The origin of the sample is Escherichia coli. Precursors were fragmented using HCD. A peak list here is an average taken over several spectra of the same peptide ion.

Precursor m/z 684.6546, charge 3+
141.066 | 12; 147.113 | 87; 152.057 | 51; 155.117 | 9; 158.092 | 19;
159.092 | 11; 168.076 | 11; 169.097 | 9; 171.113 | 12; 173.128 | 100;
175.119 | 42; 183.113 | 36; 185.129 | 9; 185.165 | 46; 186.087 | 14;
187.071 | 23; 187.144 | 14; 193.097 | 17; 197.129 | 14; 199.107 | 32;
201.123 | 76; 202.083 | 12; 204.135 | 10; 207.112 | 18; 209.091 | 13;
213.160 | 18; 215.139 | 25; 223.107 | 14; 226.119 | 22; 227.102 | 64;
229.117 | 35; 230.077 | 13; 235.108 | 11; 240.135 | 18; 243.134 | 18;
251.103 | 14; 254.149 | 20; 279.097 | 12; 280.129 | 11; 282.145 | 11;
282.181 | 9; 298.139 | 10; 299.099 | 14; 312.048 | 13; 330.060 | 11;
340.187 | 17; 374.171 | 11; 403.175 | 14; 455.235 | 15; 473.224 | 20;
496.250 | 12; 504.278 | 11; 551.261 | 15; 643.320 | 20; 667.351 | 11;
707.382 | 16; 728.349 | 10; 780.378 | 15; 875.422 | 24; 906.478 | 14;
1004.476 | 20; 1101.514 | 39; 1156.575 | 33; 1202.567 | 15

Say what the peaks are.
y1: 147.113
a2: 173.128
b2-H2O: 183.113
b2: 201.123
y2: 204.135
b3-H2O: 240.135
internal-PEF: 374.171
y4: 455.235
y9^2: 551.261
y6: 728.349
y7: 875.422
y8: 1004.476
y9: 1101.514
y10: 1202.567

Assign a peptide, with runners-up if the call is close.
1. LSGYDNSITPEFC[Carbamidomethyl]INHGK [99%]

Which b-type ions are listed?
b2.

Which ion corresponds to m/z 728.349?
m/z 728.349 represents y6, namely the last 6 residues (CINHGK), charge 1+.